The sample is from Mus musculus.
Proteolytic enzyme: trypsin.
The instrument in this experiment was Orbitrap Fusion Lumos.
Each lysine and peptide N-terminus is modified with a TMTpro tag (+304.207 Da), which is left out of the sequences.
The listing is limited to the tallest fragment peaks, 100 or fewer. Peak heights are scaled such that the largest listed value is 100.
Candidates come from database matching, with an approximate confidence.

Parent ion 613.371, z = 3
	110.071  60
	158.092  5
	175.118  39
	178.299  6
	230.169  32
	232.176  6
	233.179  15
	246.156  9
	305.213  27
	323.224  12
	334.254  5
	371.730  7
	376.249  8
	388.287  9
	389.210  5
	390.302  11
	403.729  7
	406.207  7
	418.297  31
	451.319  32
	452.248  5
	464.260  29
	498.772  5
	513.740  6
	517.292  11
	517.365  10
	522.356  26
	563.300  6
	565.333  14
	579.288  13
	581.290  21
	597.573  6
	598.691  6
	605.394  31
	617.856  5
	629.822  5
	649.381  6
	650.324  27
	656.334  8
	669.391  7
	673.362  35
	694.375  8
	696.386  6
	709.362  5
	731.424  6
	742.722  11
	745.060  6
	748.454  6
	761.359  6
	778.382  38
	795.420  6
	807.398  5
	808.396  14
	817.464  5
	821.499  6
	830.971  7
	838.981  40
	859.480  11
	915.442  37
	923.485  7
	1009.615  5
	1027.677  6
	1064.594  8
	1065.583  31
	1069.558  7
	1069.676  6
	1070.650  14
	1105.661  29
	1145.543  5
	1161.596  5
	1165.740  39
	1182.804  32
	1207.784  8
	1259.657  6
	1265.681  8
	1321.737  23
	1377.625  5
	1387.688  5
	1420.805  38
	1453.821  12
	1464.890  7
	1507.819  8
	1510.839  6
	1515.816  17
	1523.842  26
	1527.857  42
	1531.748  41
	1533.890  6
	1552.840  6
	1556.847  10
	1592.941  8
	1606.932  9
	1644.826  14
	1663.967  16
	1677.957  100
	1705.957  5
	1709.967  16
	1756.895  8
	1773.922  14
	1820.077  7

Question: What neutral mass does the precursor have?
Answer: 1837.091 Da [(m/z − 1.00728) × 3].

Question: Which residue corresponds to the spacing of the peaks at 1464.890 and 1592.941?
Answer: Gap 128.051: glutamine (Q), residue mass 128.059.

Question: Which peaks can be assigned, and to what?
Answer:
175.118 → y1+
246.156 → y2+
673.362 → y6+
1105.661 → y7+
617.856 → y8++
1321.737 → y9+
1420.805 → y10+
418.297 → b1+
517.365 → b2+
1165.740 → b5+
1464.890 → b8+
1592.941 → b9+
158.092 → y1-NH3+
656.334 → y6-NH3+
390.302 → a1+
649.381 → internal SEK
748.454 → internal VSEK
305.213 → cleaved tag

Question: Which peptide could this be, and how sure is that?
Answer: IVSEKPTTQAR
Assignment confidence: 99%
Other contenders: none in contention

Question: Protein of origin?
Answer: Coiled-coil domain-containing protein 9B (Ccdc9b, A3KGF9), residues 179 to 189.

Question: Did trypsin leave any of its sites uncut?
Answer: None were missed.